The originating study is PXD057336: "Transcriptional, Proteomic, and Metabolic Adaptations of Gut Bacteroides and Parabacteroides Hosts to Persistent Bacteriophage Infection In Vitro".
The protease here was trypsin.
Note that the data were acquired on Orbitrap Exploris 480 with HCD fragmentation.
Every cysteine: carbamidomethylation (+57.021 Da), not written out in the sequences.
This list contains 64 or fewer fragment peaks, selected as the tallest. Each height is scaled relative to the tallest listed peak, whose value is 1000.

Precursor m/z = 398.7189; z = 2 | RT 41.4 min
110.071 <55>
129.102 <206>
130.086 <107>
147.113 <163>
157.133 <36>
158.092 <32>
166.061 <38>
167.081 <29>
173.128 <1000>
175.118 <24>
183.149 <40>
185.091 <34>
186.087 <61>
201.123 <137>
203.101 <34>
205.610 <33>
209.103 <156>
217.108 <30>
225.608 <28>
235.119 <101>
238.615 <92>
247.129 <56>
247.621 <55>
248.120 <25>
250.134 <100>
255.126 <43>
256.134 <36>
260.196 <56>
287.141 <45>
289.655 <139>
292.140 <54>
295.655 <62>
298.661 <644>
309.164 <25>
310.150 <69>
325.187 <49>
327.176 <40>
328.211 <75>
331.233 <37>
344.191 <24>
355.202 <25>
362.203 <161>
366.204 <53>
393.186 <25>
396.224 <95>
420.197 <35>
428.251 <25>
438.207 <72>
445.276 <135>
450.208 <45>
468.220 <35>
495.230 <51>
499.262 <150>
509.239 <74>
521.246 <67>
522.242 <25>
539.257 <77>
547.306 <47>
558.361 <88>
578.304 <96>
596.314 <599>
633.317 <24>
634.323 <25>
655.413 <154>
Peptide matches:
1. SLPHGTGK 0.99
PTMs: none; Elemental formula: C34H57N11O11; Monoisotopic mass: 795.4239 Da; Explained intensity: 61%; Cleavages seen: 5 of 7; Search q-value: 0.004; Neutral mass: 795.423 Da; Cleavage: one end was not made by the enzyme
Assignments:
110.071 <55> immonium H
129.102 <206> y1-H2O+
130.086 <107> y1-NH3+
147.113 <163> y1+
157.133 <36> ?
158.092 <32> ?
166.061 <38> ?
167.081 <29> ?
173.128 <1000> a2+
175.118 <24> ?
183.149 <40> ?
185.091 <34> ?
186.087 <61> ?
201.123 <137> b2+
203.101 <34> ?
205.610 <33> ?
209.103 <156> ?
217.108 <30> ?
225.608 <28> ?
235.119 <101> internal PH
238.615 <92> ?
247.129 <56> ?
247.621 <55> ?
248.120 <25> ?
250.134 <100> y5++
255.126 <43> ?
256.134 <36> ?
260.196 <56> ?
287.141 <45> ?
289.655 <139> y6-H2O++
292.140 <54> internal PHG
295.655 <62> ?
298.661 <644> y6++
309.164 <25> ?
310.150 <69> ?
325.187 <49> ?
327.176 <40> ?
328.211 <75> ?
331.233 <37> ?
344.191 <24> y4-H2O+
355.202 <25> y7++
362.203 <161> y4+
366.204 <53> ?
393.186 <25> internal PHGT
396.224 <95> ?
420.197 <35> ?
428.251 <25> ?
438.207 <72> ?
445.276 <135> ?
450.208 <45> internal PHGTG
468.220 <35> ?
495.230 <51> ?
499.262 <150> y5+
509.239 <74> ?
521.246 <67> ?
522.242 <25> ?
539.257 <77> ?
547.306 <47> ?
558.361 <88> ?
578.304 <96> y6-H2O+
596.314 <599> y6+
633.317 <24> ?
634.323 <25> ?
655.413 <154> ?